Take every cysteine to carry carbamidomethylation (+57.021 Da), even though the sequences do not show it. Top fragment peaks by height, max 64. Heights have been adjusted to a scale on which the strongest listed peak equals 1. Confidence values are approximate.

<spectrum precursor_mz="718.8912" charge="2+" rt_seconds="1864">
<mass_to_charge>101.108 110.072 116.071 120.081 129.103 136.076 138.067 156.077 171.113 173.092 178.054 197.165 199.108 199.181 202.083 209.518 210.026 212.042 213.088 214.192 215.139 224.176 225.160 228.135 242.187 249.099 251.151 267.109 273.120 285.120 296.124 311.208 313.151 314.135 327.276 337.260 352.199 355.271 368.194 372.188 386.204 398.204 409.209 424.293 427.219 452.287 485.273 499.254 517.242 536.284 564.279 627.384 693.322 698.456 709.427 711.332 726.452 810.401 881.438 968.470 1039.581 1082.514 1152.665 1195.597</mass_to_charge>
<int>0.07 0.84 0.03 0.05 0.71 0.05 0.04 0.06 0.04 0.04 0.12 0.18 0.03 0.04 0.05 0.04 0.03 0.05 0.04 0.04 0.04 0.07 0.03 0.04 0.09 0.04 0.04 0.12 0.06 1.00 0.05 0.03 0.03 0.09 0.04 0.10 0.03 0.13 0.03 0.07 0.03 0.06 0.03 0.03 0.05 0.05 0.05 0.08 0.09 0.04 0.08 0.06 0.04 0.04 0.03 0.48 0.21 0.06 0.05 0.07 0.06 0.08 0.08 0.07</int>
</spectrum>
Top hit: KLINSAVPDTIHE
Probability correct: 99%
Molecular formula: C63H105N17O21
Monoisotopic mass: 1435.7671 Da
Mass error: +0.5 ppm
Fragment ions: 285.120 [y2]; 398.204 [y3]; 499.254 [y4]; 711.332 [y6]; 810.401 [y7]; 881.438 [y8]; 968.470 [y9]; 1082.514 [y10]; 1195.597 [y11]; 242.187 [b2]; 355.271 [b3]; 627.384 [b6]; 726.452 [b7]; 1039.581 [b10]; 1152.665 [b11]; 267.109 [y2-H2O]; 693.322 [y6-H2O]; 224.176 [b2-H2O]; 225.160 [b2-NH3]; 337.260 [b3-H2O]; 452.287 [b4-NH3]; 709.427 [b7-NH3]; 101.108 [a1]; 214.192 [a2]; 327.276 [a3]; 698.456 [a7]; 171.113 [int(AV)]; 202.083 [int(NS)]; 213.088 [int(PD)]; 215.139 [int(TI)]; 228.135 [int(IN)]; 251.151 [int(IH)]; 273.120 [int(NSA)]; 296.124 [int(PDT-H2O)]; 314.135 [int(PDT)]; 352.199 [int(TIH)]; 372.188 [int(NSAV)]; 386.204 [int(INSA)]; 427.219 [int(PDTI)]; 564.279 [int(PDTIH)]; 110.072 [imm(H)]

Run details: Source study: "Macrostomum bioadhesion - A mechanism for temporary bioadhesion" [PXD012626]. The sample was obtained from Macrostomum lignano. Sample conditions: strain: DV1; material: tail tissue; extract: deglycosylated. Cleavage enzyme: Lys-N. MS instrument: Q Exactive | fragmentation: HCD.